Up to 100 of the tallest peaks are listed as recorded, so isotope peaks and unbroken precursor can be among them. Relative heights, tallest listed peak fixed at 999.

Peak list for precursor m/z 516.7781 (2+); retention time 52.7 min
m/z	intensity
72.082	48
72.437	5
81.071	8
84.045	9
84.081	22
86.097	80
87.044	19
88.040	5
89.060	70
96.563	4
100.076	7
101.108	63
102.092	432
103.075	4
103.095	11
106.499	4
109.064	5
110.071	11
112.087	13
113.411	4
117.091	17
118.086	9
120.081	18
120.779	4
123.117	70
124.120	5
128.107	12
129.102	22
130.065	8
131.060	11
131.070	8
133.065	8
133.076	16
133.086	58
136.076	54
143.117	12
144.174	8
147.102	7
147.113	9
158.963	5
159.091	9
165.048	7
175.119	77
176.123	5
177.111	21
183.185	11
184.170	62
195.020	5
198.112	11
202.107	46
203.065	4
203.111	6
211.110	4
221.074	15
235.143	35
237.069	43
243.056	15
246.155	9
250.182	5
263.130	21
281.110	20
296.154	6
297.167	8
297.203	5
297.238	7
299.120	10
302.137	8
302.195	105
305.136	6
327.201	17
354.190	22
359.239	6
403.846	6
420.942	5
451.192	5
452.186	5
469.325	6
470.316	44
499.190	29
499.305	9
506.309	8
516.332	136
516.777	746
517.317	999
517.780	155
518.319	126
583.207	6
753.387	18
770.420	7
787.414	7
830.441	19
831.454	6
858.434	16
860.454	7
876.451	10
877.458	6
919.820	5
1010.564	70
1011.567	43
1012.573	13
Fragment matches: immonium V = 72.082, immonium L/I = 86.097, immonium R-NH3 = 112.087, immonium F = 120.081, immonium Y = 136.076, y1 = 175.119, y1 isotope = 176.123, a2 = 235.143, y2 = 246.155, y3 = 359.239, y4 = 506.309, prec^2 = 516.777, y6-NH3 = 753.387, y6 = 770.420, a7 = 830.441, b7 = 858.434
First choice: YVIEFIAR plus a sodium ion in place of a proton (+21.982 Da), site not determined - 60%; something else - 40%

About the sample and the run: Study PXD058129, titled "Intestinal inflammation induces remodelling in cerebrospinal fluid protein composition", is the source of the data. Sample origin: Mus musculus. Mice with colitis induced by dextran sodium sulfate were compared with control mice to test how peripheral intestinal inflammation changes cerebrospinal fluid protein composition. Label-free proteomics was run on single-animal CSF samples. Sample conditions: material: cerebrospinal fluid; extract: ENRICH-iST bead enrichment. The proteins were cleaved with trypsin. Run on Q Exactive.